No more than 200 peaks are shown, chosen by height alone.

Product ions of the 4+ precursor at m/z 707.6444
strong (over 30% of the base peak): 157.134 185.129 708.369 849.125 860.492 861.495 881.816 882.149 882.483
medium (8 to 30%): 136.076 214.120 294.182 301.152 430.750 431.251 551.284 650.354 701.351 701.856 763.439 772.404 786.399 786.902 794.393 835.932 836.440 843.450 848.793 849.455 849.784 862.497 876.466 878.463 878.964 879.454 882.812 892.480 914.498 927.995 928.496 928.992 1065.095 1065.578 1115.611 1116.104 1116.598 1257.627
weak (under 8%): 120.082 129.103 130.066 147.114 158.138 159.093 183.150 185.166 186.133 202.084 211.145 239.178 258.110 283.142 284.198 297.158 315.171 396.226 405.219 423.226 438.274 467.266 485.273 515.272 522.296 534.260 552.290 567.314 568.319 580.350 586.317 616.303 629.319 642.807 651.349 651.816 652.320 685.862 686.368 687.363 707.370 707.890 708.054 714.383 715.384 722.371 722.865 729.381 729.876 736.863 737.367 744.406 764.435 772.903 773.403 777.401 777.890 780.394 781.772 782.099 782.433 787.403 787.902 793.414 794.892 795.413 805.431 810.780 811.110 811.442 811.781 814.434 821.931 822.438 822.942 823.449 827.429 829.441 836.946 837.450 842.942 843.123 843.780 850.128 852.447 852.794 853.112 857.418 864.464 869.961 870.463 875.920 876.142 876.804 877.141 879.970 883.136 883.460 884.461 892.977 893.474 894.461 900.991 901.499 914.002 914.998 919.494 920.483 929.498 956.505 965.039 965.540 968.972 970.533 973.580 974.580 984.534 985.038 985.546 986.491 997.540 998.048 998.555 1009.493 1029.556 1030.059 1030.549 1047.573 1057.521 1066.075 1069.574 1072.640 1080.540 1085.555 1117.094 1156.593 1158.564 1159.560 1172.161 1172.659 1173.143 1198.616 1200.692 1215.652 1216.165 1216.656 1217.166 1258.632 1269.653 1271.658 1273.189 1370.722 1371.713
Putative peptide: ALVNSITAEKERWEQVLPLVQEFK, almost certain
Modified residues: none
Mass error: +7.2 ppm
Share of listed intensity explained: 62%
Backbone bonds with an ion: 18 of 23
From protein: Pterin binding enzyme (DEACI_0769, A0A8S0Y358)
Protein positions: 92-115
Observed mass: 2826.548 Da
Stretches of unproven order: A1-L2, T7-A8, E11-E14
Assignments: 860.492 y7 | 157.134 a2 | 882.149 y22³⁺ M+1 | 185.129 b2 | 882.483 y22³⁺ M+2 | 861.495 y7 M+1 | 881.816 y22³⁺ | 849.125 y21³⁺ M+1 | 430.750 y7²⁺ | 882.812 y22³⁺ M+3 | 1116.104 y18²⁺ M+1 | 928.496 b16²⁺ M+1 | 849.455 y21³⁺ M+2 | 927.995 b16²⁺ | 878.463 b15²⁺ | 848.793 y21³⁺ | 878.964 b15²⁺ M+1 | 1116.598 y18²⁺ M+2 | 1115.611 y18²⁺ | 431.251 y7²⁺ M+1 | 650.354 y5 | 862.497 y7 M+2 | 892.480 y14-NH3²⁺ | 294.182 y2 | 849.784 y21³⁺ M+3 | 928.992 b16²⁺ M+2 | 551.284 y4 | 301.152 int. VNS | 763.439 y6 | 214.120 int. VN | 811.110 y20³⁺ M+1 | 1215.652 y20²⁺ | 810.780 y20³⁺ | 811.442 y20³⁺ M+2 | 1030.059 y16²⁺ M+1 | 973.580 y8 | 284.198 b3 | 892.977 y14-NH3²⁺ M+1 | 1117.094 y18²⁺ M+3 | 129.103 y1-H2O | 567.314 int. PLVQE | 147.114 y1 | 283.142 int. VNS-H2O | 714.383 int. PLVQEF | 183.150 int. LP-CO | 186.133 b2 M+1 | 893.474 y14-NH3²⁺ M+2 | 211.145 int. LP | 159.093 imm. W | 158.138 a2 M+1 | 985.038 b17²⁺ M+1 | 1029.556 y16²⁺ | 120.082 imm. F | 965.039 y15²⁺ | 984.534 b17²⁺ | 929.498 b16²⁺ M+3 | 715.384 int. PLVQEF M+1 | 900.991 y14²⁺ | 534.260 y4-NH3 | 811.781 y20³⁺ M+3 | 965.540 y15²⁺ M+1 | 974.580 y8 M+1 | 297.158 int. NSI-H2O | 202.084 int. NS | 438.274 int. QVLP | 552.290 y4 M+1 | 423.226 y3 | 258.110 int. EQ | 814.434 b14²⁺ | 1072.640 y9 | 805.431 b14-H2O²⁺ | 901.499 y14²⁺ M+1 | 568.319 int. PLVQE M+1 | 985.546 b17²⁺ M+2 | 467.266 b5-H2O | 580.350 b6-H2O | 781.772 y19³⁺ | 315.171 int. NSI | 405.219 y3-H2O | 485.273 b5
Likely interfering peptide: AGGRIPENPHDSAVWYADTAAEFEVK [z=4] - 522.296 y4 | 722.371 y6 | 793.414 y7 | 795.413 b8 | 894.461 y8 | 1009.493 y9

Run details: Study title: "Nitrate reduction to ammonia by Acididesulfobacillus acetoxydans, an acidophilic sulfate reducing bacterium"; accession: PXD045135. Species of origin: Acididesulfobacillus acetoxydans. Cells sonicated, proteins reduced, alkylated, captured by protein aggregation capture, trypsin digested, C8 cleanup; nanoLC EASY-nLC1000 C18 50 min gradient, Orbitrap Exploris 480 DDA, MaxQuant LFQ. Sample details: strain: DSM 29876; material: cells; medium: anoxic basal medium with glycerol and yeast extract; time: mid-exponential phase; treatment: nitrate as electron acceptor (20 mM nitrate). Protease: trypsin. The spectra come from Orbitrap Exploris 480, and fragmentation was by HCD.